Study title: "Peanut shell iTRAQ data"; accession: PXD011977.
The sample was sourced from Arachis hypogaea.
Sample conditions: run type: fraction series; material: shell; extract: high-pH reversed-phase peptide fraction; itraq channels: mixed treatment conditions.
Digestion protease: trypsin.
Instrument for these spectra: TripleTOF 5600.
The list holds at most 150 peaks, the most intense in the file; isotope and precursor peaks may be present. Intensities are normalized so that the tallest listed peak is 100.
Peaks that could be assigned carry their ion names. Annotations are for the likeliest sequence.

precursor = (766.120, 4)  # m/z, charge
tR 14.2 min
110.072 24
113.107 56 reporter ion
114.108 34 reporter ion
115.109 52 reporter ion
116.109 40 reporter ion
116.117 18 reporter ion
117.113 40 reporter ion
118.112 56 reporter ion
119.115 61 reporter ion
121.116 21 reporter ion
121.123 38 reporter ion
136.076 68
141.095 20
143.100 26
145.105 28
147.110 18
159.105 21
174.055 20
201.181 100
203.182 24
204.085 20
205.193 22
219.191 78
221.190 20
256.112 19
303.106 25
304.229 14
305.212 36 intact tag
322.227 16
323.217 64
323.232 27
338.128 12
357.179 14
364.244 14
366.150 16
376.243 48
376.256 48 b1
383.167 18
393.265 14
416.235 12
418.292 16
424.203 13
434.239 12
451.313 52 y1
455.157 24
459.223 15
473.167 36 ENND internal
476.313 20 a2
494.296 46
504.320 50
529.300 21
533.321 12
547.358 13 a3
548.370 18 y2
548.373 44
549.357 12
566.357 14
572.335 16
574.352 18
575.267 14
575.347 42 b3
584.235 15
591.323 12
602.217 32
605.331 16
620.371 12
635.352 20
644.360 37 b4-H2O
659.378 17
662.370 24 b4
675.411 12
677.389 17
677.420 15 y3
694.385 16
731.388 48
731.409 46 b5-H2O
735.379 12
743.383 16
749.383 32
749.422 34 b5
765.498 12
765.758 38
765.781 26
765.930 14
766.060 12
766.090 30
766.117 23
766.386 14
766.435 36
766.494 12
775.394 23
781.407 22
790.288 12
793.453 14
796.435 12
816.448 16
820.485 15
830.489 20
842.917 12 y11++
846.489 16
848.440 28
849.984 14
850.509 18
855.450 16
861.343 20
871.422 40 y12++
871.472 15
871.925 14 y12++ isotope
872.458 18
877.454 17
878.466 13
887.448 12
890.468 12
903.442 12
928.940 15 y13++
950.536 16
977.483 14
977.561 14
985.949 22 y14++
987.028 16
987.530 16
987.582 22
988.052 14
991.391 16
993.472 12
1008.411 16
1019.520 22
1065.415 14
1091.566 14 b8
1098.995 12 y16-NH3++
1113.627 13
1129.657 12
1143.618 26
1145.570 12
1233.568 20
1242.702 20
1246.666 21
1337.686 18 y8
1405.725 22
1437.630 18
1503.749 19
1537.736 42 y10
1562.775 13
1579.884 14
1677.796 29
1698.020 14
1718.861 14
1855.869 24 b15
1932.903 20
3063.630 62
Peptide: [iTRAQ8plex]-AQASSVENNDGFAEMREEDEPK[iTRAQ8plex]
Posterior probability: 99%
Other possibilities: none close
Modifications: an iTRAQ 8-plex tag on the N-terminus and an iTRAQ 8-plex tag on K22
Share of listed intensity explained: 29%
Backbone bonds with an ion: 14 of 21
Protein: Protein kinase domain-containing protein (Ahy_B09g097333, A0A444XPC4)
Protein positions: 349-370
Species: Arachis hypogaea